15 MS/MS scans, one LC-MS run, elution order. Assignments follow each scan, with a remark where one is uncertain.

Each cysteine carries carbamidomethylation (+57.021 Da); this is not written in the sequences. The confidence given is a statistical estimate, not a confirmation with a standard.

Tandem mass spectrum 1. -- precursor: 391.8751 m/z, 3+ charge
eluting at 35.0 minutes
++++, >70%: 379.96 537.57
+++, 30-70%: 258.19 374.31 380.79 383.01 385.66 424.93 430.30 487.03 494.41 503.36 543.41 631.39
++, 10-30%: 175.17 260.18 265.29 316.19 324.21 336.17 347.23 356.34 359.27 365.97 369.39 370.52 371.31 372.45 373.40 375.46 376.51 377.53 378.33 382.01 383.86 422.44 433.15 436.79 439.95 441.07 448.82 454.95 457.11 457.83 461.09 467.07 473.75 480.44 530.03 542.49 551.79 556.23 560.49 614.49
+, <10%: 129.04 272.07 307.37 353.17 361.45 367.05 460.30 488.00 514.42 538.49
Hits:
1) SLNNLEENIK (98%)
Calculated monoisotopic mass: 1172.6037 Da
Bonds covered: 7 of 9
Residues the ladder does not order: S1-N3
Annotation: 260.18 -> y2, 374.31 -> y3, 503.36 -> y4, 373.40 -> y6++, 430.30 -> y7++, 542.49 -> b5, 457.83 -> b8++, 514.42 -> b9++

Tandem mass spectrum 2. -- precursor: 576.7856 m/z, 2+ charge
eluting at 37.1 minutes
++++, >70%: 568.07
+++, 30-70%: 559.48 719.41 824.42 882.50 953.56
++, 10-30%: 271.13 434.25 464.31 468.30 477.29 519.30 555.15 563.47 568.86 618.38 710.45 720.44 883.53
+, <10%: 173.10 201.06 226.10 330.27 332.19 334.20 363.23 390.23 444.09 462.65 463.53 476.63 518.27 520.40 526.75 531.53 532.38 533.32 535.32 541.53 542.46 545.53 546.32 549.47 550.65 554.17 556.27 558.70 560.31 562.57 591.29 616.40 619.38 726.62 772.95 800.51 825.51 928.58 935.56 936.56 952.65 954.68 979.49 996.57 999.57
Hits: unidentified

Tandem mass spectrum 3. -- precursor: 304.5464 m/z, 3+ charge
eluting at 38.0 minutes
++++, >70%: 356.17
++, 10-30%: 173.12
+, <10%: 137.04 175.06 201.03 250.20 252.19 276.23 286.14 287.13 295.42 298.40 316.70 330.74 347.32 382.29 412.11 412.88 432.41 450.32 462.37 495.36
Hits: not identified

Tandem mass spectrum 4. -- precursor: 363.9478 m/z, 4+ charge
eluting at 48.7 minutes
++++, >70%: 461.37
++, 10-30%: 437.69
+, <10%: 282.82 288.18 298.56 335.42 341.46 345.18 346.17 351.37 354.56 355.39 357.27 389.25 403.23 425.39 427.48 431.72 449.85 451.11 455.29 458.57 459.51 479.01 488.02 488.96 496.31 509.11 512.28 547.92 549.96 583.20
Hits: none found

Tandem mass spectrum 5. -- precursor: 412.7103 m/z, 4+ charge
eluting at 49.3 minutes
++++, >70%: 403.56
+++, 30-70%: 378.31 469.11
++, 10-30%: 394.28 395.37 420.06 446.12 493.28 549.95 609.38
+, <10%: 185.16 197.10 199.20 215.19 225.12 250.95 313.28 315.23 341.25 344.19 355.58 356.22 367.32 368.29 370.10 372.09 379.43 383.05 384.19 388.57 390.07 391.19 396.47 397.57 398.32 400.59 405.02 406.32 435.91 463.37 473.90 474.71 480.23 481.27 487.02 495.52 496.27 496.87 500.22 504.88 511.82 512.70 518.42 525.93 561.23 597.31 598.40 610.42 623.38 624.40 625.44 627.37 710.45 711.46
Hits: no confident match

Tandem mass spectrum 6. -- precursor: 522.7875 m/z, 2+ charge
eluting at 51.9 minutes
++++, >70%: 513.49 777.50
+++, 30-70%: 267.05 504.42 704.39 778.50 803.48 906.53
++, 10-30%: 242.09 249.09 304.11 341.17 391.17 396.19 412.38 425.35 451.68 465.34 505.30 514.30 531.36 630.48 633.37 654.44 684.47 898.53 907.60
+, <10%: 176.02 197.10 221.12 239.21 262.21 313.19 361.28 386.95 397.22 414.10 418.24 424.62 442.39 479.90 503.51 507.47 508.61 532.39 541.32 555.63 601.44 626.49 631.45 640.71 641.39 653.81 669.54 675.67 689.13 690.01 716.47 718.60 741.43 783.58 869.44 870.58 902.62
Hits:
1) HEFVLSGVR picked at isotope +1 (90%)
Calculated monoisotopic mass: 1042.5560 Da
Bonds covered: 6 of 8
Residues the ladder does not order: S6-V8
Annotation: 418.24 -> y4, 531.36 -> y5, 630.48 -> y6, 777.50 -> y7, 906.53 -> y8, 267.05 -> b2, 414.10 -> b3, 626.49 -> b5, 869.44 -> b8, 313.19 -> y3-H2O, 249.09 -> b2-H2O, 396.19 -> b3-H2O, 239.21 -> a2, 513.49 -> precursor-H2O++, 532.39 -> y5 M+1, 631.45 -> y6 M+1, 778.50 -> y7 M+1, 907.60 -> y8 M+1

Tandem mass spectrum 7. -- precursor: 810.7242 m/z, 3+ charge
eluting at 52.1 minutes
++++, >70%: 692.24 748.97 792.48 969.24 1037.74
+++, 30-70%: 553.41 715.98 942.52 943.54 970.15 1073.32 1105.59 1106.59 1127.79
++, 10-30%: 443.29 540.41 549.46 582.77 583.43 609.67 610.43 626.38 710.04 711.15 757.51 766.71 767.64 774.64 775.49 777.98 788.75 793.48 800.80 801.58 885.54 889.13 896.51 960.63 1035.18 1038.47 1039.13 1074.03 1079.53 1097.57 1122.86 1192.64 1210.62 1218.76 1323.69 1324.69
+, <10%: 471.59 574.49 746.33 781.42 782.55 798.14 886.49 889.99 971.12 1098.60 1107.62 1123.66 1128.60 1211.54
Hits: unidentified

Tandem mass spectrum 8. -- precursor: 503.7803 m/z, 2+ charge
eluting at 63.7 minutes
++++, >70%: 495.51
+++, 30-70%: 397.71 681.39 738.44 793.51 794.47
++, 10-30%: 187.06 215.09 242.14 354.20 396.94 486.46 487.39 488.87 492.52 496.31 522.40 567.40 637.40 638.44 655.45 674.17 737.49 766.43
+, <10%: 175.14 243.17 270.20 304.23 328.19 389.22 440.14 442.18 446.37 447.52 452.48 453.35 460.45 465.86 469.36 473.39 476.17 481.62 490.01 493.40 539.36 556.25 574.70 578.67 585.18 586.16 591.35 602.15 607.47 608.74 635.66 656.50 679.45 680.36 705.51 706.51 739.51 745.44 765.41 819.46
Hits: no confident match

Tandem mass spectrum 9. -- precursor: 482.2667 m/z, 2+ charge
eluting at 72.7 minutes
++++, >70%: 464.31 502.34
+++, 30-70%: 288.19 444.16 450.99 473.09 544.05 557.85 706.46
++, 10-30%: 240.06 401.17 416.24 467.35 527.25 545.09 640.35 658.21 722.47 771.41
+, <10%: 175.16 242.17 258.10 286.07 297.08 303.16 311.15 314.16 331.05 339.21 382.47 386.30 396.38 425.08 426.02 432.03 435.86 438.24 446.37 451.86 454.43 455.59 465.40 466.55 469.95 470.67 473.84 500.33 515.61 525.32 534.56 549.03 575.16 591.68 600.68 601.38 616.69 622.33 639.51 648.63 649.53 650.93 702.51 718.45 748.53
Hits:
1) EQGFTILR (95%)
Calculated monoisotopic mass: 962.5185 Da
Bonds covered: 6 of 7
Residues the ladder does not order: E1-Q2
Annotation: 175.16 -> y1, 288.19 -> y2, 401.17 -> y3, 502.34 -> y4, 649.53 -> y5, 706.46 -> y6, 258.10 -> b2, 240.06 -> b2-H2O, 297.08 -> b3-H2O, 444.16 -> b4-H2O, 658.21 -> b6-H2O, 771.41 -> b7-H2O, 473.09 -> precursor-H2O++

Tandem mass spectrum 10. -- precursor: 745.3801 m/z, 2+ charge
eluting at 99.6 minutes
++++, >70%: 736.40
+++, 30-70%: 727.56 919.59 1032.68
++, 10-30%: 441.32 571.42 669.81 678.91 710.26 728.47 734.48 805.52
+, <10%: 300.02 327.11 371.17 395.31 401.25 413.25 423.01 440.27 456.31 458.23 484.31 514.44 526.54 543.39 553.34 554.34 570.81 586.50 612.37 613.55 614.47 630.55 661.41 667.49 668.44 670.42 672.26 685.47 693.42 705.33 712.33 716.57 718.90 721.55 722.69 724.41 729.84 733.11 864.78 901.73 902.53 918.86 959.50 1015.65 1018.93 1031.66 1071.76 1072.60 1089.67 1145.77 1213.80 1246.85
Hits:
1) QITDINQTNISDK (55%)
Annotation: 805.52 -> y7, 919.59 -> y8, 1032.68 -> y9, 458.23 -> b4, 571.42 -> b5, 685.47 -> b6, 902.53 -> y8-NH3, 1015.65 -> y9-NH3, 440.27 -> b4-H2O, 441.32 -> b4-NH3, 553.34 -> b5-H2O, 554.34 -> b5-NH3, 667.49 -> b6-H2O, 668.44 -> b6-NH3, 543.39 -> a5, 736.40 -> precursor-H2O++

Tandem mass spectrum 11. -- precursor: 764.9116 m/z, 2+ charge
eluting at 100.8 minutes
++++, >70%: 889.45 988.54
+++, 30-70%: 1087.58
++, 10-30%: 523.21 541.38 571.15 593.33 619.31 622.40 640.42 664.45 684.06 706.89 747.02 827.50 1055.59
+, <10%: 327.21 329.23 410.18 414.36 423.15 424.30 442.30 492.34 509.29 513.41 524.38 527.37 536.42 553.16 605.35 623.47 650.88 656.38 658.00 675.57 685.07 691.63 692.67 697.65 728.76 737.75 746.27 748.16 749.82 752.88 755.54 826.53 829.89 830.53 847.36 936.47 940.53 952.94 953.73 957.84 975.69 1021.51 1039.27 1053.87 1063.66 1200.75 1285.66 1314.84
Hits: no confident match

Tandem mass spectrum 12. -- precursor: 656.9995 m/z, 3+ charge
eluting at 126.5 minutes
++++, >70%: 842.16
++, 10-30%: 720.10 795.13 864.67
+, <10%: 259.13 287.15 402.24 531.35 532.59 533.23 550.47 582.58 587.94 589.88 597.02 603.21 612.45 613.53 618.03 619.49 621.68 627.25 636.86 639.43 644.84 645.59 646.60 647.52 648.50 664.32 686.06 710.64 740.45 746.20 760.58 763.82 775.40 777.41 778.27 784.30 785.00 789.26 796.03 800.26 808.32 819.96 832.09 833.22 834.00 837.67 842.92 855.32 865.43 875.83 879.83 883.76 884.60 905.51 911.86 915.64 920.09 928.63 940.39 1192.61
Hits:
1) LQEHRMADVIEGTNIDK (70%)
Annotation: 587.94 -> y11++, 864.67 -> y15++, 928.63 -> y16++, 619.49 -> y16+++, 664.32 -> b5, 795.13 -> b6, 777.41 -> b6-H2O, 796.03 -> b6 M+1

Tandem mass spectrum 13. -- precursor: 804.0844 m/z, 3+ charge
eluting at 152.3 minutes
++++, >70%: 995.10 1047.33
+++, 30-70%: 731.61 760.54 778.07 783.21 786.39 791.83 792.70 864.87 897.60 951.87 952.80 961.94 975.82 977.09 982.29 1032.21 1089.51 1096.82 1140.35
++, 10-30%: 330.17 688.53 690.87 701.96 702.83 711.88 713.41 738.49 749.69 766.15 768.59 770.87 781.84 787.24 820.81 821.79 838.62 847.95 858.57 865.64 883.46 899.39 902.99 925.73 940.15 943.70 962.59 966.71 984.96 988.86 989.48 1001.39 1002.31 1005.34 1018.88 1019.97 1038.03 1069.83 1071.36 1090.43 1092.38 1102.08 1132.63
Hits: not identified

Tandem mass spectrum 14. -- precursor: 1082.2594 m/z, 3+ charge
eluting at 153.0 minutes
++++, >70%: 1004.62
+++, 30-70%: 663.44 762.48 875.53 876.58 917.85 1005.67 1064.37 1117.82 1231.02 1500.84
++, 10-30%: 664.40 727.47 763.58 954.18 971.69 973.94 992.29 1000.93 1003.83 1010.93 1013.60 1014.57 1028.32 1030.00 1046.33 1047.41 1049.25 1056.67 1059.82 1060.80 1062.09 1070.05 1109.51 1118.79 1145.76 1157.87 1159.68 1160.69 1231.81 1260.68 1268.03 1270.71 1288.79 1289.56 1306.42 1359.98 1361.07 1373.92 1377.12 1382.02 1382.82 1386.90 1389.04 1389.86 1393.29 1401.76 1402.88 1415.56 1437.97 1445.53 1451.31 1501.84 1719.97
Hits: none found

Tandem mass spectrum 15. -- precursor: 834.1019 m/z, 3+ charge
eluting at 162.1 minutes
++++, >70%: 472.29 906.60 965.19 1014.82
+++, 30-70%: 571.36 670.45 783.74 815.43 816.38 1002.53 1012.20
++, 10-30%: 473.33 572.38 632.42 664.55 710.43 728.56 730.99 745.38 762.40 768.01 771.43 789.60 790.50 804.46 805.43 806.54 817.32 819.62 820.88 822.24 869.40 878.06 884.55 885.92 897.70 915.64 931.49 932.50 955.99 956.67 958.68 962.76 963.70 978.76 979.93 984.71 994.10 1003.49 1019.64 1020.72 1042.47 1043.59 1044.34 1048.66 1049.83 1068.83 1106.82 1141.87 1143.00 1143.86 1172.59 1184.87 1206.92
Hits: no reliable match

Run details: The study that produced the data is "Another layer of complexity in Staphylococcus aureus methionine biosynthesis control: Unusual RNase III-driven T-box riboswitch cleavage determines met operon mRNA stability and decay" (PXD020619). Taxon: Staphylococcus aureus subsp. aureus str. Newman. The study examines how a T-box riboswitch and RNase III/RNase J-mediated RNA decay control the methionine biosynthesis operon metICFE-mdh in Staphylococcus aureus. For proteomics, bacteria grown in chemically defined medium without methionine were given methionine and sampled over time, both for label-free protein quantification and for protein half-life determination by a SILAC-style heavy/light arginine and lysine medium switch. Enzymatic digestion was performed using trypsin. MS/MS fragmentation: CID. The fragment scans are low resolution (about ±0.5 m/z).